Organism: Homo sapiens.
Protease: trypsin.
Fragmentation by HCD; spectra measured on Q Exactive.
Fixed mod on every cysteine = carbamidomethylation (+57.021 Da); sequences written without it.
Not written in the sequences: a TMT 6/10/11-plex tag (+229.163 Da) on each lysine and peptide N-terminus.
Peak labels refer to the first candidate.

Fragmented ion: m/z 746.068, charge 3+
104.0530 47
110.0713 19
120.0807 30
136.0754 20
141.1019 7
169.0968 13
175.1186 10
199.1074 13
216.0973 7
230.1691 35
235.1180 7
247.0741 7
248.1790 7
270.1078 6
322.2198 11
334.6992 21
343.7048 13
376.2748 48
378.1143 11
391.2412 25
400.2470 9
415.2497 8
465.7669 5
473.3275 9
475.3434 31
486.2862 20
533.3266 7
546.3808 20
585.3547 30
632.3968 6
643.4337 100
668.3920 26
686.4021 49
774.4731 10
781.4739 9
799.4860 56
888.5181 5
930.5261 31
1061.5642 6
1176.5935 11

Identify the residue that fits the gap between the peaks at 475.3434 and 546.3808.
Gap 71.0374: alanine (A), residue mass 71.0371.

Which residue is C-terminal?
K (lysine).

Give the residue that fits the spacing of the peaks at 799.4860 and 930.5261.
Observed 131.0401, residue mass 131.0405, matched to methionine (M).

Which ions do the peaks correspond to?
{"y(1)": 376.27, "y(2)": 475.34, "y(3)": 546.38, "y(4)": 643.43, "y(4)^2": 322.22, "y(5)": 774.47, "y(6)": 888.52, "b(2)": 415.25, "b(3)": 486.29, "b(4)": 585.35, "b(5)": 686.40, "b(6)": 799.49, "b(7)": 930.53, "b(8)": 1061.56, "b(9)": 1176.59, "b(5)-18": 668.39, "b(6)-18": 781.47, "internal-PA-28": 141.10, "internal-PA": 169.10, "internal-TN": 216.10, "internal-MD": 247.07, "internal-MMD": 378.11, "imm. M": 104.05, "tag ion": 230.17}

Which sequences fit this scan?
GQAVTLMMDATNMPAVK
Match probability: 0.99
Next best: none found

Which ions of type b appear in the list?
b2, b3, b4, b5, b6, b7, b8 and b9.

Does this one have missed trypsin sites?
No missed cleavages.